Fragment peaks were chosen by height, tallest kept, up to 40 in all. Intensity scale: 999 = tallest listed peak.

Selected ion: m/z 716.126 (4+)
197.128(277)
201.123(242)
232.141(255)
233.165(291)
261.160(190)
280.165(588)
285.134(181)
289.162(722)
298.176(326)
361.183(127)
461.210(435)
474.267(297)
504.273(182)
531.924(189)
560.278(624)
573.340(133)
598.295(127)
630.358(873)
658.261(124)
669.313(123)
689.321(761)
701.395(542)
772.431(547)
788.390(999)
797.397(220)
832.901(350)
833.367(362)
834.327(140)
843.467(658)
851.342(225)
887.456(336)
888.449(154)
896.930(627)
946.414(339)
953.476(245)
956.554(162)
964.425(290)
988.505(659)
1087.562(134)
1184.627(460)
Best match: HFAQANKPIAAVC[Trioxidation]HGAQLLAAAGVLEGR (moderate, 80%)
Fragment annotation: 232.141 is y2, 285.134 is b2, 361.183 is y3, 474.267 is y4, 504.273 is b9 2+, 531.924 is b15 3+, 573.340 is y5, 598.295 is b17 3+, 630.358 is y6, 669.313 is b6, 701.395 is y7, 772.431 is y8, 797.397 is b7, 832.901 is b16 2+, 843.467 is y9, 896.930 is b17 2+, 953.476 is b18 2+, 956.554 is y10

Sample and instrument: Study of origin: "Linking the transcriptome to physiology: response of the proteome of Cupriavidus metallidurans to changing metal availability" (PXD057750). Organism: Cupriavidus metallidurans CH34. Protein digestion was performed with trypsin. Data were collected with HCD fragmentation on Orbitrap Exploris 480.